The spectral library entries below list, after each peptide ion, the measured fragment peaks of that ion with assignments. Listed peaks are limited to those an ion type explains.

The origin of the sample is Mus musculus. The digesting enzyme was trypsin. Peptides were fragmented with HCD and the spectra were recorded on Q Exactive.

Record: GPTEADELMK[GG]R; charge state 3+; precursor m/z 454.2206
548.296, 100 "y3"
127.086, 63 "a2"
417.256, 50 "y2"
661.381, 39 "y4"
155.081, 37 "b2"
175.119, 35 "y1"
231.098, 25 "internal TE"
203.102, 25 "internal TE-CO"
102.055, 25 "E immonium"
104.053, 22 "M immonium"
976.486, 21 "y7"
905.443, 13 "y6"
790.426, 13 "y5"
682.264, 13 "b7-H2O"
700.276, 12 "b7"
256.129, 11 "b3"
553.224, 9 "b6-H2O"
316.114, 9 "internal EAD"
238.118, 9 "b3-H2O"
245.076, 8 "internal DE"
187.071, 8 "internal AD"
514.216, 8 "internal PTEAD"
367.161, 7 "b4-H2O"
331.195, 7 "y4(2+)"
571.233, 5 "b6"
Est. probability: 0.99

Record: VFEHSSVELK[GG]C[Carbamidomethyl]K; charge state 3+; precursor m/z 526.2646
120.081, 100 "F immonium"
549.281, 65 "y3"
307.143, 55 "y2"
662.364, 43 "y4"
219.149, 41 "a2"
791.406, 37 "y5"
110.071, 35 "H immonium"
129.102, 34 "y1-H2O"
739.361, 32 "y11(2+)"
147.113, 30 "y1"
915.416, 28 "b8"
601.299, 27 "y9(2+)"
669.303, 26 "b6-H2O"
687.308, 24 "b6"
768.369, 19 "b7-H2O"
1064.541, 18 "y8"
786.379, 17 "b7"
730.354, 9 "y11-H2O(2+)"
773.396, 9 "y5-H2O"
247.145, 9 "b2"
249.099, 8 "internal EH-H2O"
267.109, 8 "internal EH"
414.175, 8 "internal FEH"
130.086, 8 "y1-NH3"
Est. probability: 0.99

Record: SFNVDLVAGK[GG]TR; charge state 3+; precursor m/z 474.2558
646.361, 100 "y5"
207.112, 81 "a2"
575.324, 53 "y4"
120.081, 26 "F immonium"
745.429, 24 "y6"
186.123, 23 "internal NV-CO"
214.118, 17 "internal NV"
973.544, 17 "y8"
329.145, 16 "internal NVD"
175.119, 13 "y1"
235.107, 11 "b2"
563.244, 9 "b5"
349.149, 8 "b3"
676.329, 8 "b6"
323.685, 8 "y5(2+)"
201.123, 7 "internal DL-CO"
442.227, 7 "internal NVDL"
276.166, 7 "y2"
328.185, 7 "internal VDL"
262.117, 6 "internal FN"
518.300, 6 "y3"
229.118, 6 "internal DL"
858.508, 5 "y7"
448.218, 4 "b4"
629.335, 4 "y5-NH3"
Est. probability: 0.99

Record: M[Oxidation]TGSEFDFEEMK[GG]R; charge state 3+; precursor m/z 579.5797
120.081, 100 "F immonium"
677.338, 53 "y4"
806.382, 40 "y5"
548.296, 31 "y3"
175.119, 19 "y1"
953.451, 19 "y6"
249.089, 14 "b2"
1068.481, 13 "y7"
417.255, 13 "y2"
788.366, 12 "y5-H2O"
784.278, 11 "b7"
766.275, 10 "b7-H2O"
277.117, 10 "internal EF"
235.107, 9 "internal FD-CO"
249.123, 9 "internal EF-CO"
504.176, 9 "b5-H2O"
522.187, 8 "b5"
659.327, 8 "y4-H2O"
263.102, 8 "internal FD"
221.095, 7 "a2"
720.284, 6 "b7-CH4SO"
330.167, 5 "y4-H2O(2+)"
1215.550, 3 "y8"
375.135, 3 "b4-H2O"
392.145, 3 "internal EFD"
Est. probability: 0.99